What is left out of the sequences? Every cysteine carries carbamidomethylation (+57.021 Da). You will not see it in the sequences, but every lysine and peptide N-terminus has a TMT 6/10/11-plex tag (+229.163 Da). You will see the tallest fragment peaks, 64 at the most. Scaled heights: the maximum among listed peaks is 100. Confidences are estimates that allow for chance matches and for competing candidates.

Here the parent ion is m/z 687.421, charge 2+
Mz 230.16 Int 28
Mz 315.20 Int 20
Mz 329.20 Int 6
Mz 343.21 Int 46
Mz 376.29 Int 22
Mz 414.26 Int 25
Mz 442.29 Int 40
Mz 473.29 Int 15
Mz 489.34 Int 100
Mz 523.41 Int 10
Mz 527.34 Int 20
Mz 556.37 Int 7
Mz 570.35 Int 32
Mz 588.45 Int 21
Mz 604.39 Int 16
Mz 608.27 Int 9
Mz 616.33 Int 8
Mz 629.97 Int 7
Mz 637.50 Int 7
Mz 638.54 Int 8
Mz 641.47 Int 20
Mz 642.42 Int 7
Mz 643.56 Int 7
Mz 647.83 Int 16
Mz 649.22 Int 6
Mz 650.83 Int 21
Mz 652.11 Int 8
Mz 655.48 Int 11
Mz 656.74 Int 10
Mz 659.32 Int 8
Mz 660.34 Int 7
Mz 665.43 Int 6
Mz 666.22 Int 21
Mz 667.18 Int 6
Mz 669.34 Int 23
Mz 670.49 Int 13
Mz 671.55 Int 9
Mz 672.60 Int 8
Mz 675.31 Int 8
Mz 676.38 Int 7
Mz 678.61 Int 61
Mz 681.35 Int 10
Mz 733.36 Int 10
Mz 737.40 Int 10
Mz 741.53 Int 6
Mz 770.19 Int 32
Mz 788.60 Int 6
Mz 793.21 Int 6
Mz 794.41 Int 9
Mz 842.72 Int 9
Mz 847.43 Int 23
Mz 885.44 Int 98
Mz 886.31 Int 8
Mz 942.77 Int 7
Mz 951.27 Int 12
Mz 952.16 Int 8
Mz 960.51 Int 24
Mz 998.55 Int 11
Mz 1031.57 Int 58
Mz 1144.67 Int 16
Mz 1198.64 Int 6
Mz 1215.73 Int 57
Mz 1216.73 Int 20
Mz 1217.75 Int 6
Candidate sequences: {"IALNEDLK": "highly likely, 85%", "LALNEDLK": "less likely, 10%"}
Mass alone cannot separate the I and L versions.
Share of listed intensity explained: 48% | Bond coverage: 7 of 7 | Cleavage: one end was not made by the enzyme | Residues whose order the peaks leave open: none
Fragment ions (top candidate):
  315.20 a1
  343.21 b1
  376.29 y1
  414.26 b2
  489.34 y2
  527.34 b3
  604.39 y3
  641.47 b4
  642.42 b4 isotope
  678.61 p-H2O++
  733.36 y4
  847.43 y5
  885.44 b6
  886.31 b6 isotope
  960.51 y6
  998.55 b7
  1031.57 y7

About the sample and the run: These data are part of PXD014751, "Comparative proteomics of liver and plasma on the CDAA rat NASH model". Sample: Rattus norvegicus. The sample: strain: Han Wistar (RjHan:WI); time: 12 weeks on diet; diet: CDAA and CSAA animals mixed in one TMT plex. Protease for the digest: trypsin. Fragmentation: CID; instrument: Orbitrap Fusion Lumos. Low-resolution MS/MS; allow 0.5 m/z on fragment masses.